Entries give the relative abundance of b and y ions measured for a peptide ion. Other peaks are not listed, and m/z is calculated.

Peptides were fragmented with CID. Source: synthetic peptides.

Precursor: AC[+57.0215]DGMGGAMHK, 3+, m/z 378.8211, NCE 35
(147.113 20) [y1]
(232.075 160) [b2]
(272.139 120) [y5 2+]
(284.172 10) [y2]
(300.650 130) [y6 2+]
(347.102 40) [b3]
(366.170 50) [y7 2+]
(394.681 180) [y8 2+]
(404.123 30) [b4]
(415.212 50) [y3]
(452.194 999) [y9 2+]
(486.249 30) [y4]
(494.675 30) [b10 2+]
(532.210 360) [y10 2+]
(535.164 20) [b5]
(543.271 30) [y5]
(600.292 110) [y6]
(649.207 10) [b7]

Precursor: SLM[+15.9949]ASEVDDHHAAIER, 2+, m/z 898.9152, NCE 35
(304.162 69) [y2]
(348.159 11) [b3]
(417.246 115) [y3]
(419.196 34) [b4]
(488.283 276) [y4]
(506.228 23) [b5]
(559.320 379) [y5]
(581.784 34) [y10 2+]
(635.271 69) [b6]
(646.305 23) [y11 2+]
(689.821 103) [y12 2+]
(690.796 23) [b13 2+]
(696.379 448) [y6]
(725.339 172) [y13 2+]
(734.339 92) [b7]
(747.338 23) [b14 2+]
(798.857 321) [y14 2+]
(811.859 23) [b15 2+]
(833.438 999) [y7]
(849.366 184) [b8]
(855.399 34) [y15 2+]
(948.465 539) [y8]
(964.393 207) [b9]
(1063.492 494) [y9]
(1101.452 161) [b10]
(1162.560 402) [y10]
(1238.511 195) [b11]
(1291.603 184) [y11]
(1309.548 207) [b12]
(1378.635 207) [y12]
(1380.585 138) [b13]
(1449.672 115) [y13]
(1493.669 103) [b14]
(1622.712 103) [b15]

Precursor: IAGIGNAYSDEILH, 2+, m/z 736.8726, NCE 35
(242.150 90) [b3]
(269.161 40) [y2]
(355.234 110) [b4]
(382.245 70) [y3]
(412.255 40) [b5]
(438.709 20) [y7 2+]
(474.227 10) [y8 2+]
(511.287 110) [y4]
(526.298 60) [b6]
(531.249 30) [y9 2+]
(559.759 50) [y10 2+]
(597.336 90) [b7]
(616.301 100) [y11 2+]
(626.314 130) [y5]
(644.812 480) [y12 2+]
(680.331 330) [y13 2+]
(713.346 519) [y6]
(760.399 70) [b8]
(847.431 20) [b9]
(876.410 859) [y7]
(947.447 330) [y8]
(962.458 70) [b10]
(1061.490 350) [y9]
(1091.500 60) [b11]
(1118.511 999) [y10]
(1204.584 50) [b12]
(1231.595 40) [y11]
(1288.617 100) [y12]
(1317.668 100) [b13]

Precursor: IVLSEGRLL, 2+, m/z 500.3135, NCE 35
(213.160 340) [b2]
(245.186 30) [y2]
(326.244 130) [b3]
(378.224 30) [b7 2+]
(394.237 230) [y7 2+]
(401.287 20) [y3]
(413.276 70) [b4]
(434.766 120) [b8 2+]
(443.771 30) [y8 2+]
(458.309 250) [y4]
(542.318 90) [b5]
(587.351 170) [y5]
(599.340 10) [b6]
(674.383 440) [y6]
(755.441 50) [b7]
(787.467 999) [y7]
(868.525 80) [b8]
(886.536 30) [y8]